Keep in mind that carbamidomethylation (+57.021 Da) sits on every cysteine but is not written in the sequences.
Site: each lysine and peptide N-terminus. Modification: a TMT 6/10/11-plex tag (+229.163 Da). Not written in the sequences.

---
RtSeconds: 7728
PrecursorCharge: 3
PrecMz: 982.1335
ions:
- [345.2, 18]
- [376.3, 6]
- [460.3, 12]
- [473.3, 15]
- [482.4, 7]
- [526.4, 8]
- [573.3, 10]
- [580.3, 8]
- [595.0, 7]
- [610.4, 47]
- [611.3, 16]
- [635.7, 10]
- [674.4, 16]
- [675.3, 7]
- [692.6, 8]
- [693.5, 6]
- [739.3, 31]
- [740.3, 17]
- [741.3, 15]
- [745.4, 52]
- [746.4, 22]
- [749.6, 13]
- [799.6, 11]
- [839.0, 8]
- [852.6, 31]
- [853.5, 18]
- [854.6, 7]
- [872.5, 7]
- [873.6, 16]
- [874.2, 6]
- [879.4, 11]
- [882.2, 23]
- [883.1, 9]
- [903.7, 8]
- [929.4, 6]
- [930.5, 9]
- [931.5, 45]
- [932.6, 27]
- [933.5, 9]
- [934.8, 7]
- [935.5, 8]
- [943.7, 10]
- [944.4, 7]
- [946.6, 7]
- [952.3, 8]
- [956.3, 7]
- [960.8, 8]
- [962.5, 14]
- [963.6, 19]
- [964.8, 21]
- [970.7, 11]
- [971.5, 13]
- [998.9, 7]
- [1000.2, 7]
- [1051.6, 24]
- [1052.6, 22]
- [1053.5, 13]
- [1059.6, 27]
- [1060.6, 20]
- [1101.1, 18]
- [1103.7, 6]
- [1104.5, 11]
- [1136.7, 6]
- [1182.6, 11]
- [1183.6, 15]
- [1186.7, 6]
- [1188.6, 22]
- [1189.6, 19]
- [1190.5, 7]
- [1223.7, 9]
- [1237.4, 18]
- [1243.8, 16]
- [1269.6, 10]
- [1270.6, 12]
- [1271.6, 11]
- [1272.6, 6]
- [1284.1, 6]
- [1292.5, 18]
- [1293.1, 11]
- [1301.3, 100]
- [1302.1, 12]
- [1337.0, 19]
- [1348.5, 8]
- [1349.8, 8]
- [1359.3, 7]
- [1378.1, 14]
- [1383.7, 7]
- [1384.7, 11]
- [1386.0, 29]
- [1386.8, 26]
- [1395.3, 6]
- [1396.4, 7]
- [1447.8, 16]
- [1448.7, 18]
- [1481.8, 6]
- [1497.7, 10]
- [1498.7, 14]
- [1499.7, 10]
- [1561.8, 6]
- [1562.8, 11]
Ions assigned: 473.3 y4+, 610.4 y5+ +H, 739.3 y6+ +E, 852.6 y7+ +L, 1051.6 y9+ +AQ, 526.4 y9++, 1182.6 y10+ +M, 1269.6 y11+ +S, 635.7 y11++, 1383.7 y12+ +N, 692.6 y12++, 1497.7 y13+ +N, 749.6 y13++, 943.7 y16++ +ECV, 1186.7 y20++, 460.3 b2+ +N[+0.9840]D, 573.3 b3+ +I, 674.4 b4+ +T, 745.4 b5+ +A, 931.5 b6+ +W, 1059.6 b7+ +Q, 1188.6 b8+ +E, 1348.5 b9+ +C, 1447.8 b10+ +V, 1561.8 b11+ +N, 882.2 b13++ +NS, 1103.7 b17++, 1386.0 b22++, 962.5 y8-H2O+, 963.6 y8-NH3+, 345.2 b1+ or y3+, 611.3 y5+ isotope, 675.3 b4+ isotope, 740.3 y6+ isotope, 746.4 b5+ isotope, 853.5 y7+ isotope, 932.6 b6+ isotope, 1060.6 b7+ isotope, 1189.6 b8+ isotope, 1448.7 b10+ isotope
Matches:
#1 N[+0.9840]DITAWQECVNNSMAQLEHQAVR [0.98]
PTMs: deamidation on N1 | Elemental formula: C120[13C]4H195N36[15N]O42S2 | Calculated mass: 2943.3806 Da | Share of listed intensity explained: 50% | Bonds covered: 18 of 22 | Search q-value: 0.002 | Protein match: Pre-mRNA-splicing factor SPF27 (BCAS2, O75934) | Position in protein: 98-120 | Protein's organism: Homo sapiens | Residues the ladder does not order: N1-D2, A15-Q16, Q20-V22

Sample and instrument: Material from Homo sapiens was analysed. Conditions of this sample: fraction: 2. Protein digestion was performed with trypsin. Instrument used: Orbitrap Fusion Lumos. Fragmentation used: CID. Fragment tolerance: 0.5 m/z.